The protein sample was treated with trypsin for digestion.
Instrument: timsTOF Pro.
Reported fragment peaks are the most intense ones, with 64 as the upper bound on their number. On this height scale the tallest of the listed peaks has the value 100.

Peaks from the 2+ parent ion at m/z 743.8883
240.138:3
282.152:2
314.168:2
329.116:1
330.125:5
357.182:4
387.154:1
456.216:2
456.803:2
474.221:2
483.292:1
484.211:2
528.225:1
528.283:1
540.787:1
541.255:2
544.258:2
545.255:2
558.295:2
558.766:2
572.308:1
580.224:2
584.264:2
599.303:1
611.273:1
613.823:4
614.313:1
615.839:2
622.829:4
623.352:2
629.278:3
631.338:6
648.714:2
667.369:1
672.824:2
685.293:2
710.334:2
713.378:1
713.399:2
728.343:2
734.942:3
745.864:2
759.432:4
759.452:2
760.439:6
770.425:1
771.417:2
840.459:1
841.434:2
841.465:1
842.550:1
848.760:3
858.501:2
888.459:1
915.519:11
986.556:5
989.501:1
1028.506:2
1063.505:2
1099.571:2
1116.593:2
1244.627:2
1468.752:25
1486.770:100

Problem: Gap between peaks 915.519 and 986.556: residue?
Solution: It works out to 71.037, which fits alanine (A) (residue mass 71.037).

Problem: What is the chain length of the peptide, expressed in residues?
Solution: 14 residues in total.

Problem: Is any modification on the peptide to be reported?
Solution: No, nothing to report.

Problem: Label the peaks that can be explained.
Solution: [(631.338, "y6"), (759.432, "y7"), (858.501, "y8"), (915.519, "y9"), (986.556, "y10"), (1244.627, "y12"), (622.829, "y12++"), (629.278, "b6"), (728.343, "b7"), (614.313, "y6-NH3"), (841.465, "y8-NH3"), (613.823, "y12-H2O++"), (611.273, "b6-H2O"), (710.334, "b7-H2O"), (541.255, "b11-H2O++"), (1486.770, "precursor"), (330.125, "internal-EEA")]

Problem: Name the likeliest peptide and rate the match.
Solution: ELEEAGVKGDALQK [99%]

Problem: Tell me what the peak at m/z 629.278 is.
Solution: That's b6 at m/z 629.278, in other words the first 6 residues (ELEEAG), charge 1+.